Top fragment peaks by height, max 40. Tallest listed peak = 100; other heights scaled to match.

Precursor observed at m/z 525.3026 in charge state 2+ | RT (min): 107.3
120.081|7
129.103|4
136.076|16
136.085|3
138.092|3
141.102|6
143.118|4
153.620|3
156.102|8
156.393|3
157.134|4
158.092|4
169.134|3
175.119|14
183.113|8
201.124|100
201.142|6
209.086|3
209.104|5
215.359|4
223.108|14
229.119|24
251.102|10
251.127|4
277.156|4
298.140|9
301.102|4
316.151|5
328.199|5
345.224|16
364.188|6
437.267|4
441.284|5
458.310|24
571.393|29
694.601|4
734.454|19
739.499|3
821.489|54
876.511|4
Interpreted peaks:
a2	201.124
y7	821.489
y5	571.393
y4	458.310
b2	229.119
y6	734.454
y3	345.224
immonium Y	136.076
y1	175.119
internal-SY-CO	223.108
internal-SY	251.102
b3-H2O	298.140
internal-LSY	364.188
y4-NH3	441.284
b3	316.151
y3-NH3	328.199
y1-NH3	158.092
internal-YL	277.156
Peptide candidates:
  DLSYLLGIR (confidence 0.99)
Modified residues: none | Formula: C48H80N12O14 | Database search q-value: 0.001 | Neutral mass: 1048.591 Da

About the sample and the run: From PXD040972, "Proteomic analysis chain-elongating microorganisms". Sample details: organism: Clostridium kluyveri-dominated enrichment culture; material: cell pellet; medium: mineral medium. Protease: trypsin. Precursors were fragmented using HCD; instrument: Q Exactive.